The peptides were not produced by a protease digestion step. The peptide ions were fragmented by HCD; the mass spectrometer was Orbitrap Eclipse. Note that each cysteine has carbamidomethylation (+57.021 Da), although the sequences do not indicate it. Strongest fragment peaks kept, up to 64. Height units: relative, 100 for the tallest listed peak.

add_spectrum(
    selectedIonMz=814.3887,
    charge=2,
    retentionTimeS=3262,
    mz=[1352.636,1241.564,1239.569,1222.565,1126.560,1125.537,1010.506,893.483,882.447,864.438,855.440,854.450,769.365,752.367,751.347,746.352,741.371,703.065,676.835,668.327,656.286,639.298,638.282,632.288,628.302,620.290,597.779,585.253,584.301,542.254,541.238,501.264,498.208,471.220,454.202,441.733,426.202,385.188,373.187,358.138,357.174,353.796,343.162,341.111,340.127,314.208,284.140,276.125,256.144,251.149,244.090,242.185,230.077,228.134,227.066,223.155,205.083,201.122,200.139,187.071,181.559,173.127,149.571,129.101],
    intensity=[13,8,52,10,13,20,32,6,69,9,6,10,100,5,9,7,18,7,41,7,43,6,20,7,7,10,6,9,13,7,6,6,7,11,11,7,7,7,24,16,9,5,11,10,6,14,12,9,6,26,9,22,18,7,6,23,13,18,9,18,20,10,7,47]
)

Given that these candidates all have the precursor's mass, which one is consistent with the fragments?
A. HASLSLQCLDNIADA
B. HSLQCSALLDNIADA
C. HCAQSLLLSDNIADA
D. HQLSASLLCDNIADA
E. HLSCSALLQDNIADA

HLSCSALLQDNIADA, listed as E. The matched b and y ions number 6 for A, 6 for B, 6 for C, 6 for D and 14 for E.

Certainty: high
Peak assignments:
173.13 int LS-CO
187.07 y2-H2O
200.14 int NI-CO
201.12 int LS
205.08 y2
223.16 a2
228.13 int NI
230.08 int DN
251.15 b2
343.16 int DNI
357.17 int LQD
358.14 int QDN
385.19 b7(2+)
441.73 b8(2+)
471.22 int LQDN
498.21 b4
585.25 b5
620.29 b11(2+)
638.28 b6-H2O
656.29 b6
668.33 b12-NH3(2+)
676.84 b12(2+)
741.37 a7
751.35 b7-H2O
769.37 b7
854.45 a8
864.44 b8-H2O
882.45 b8
1010.51 b9
1125.54 b10
1222.57 b11-NH3
1239.57 b11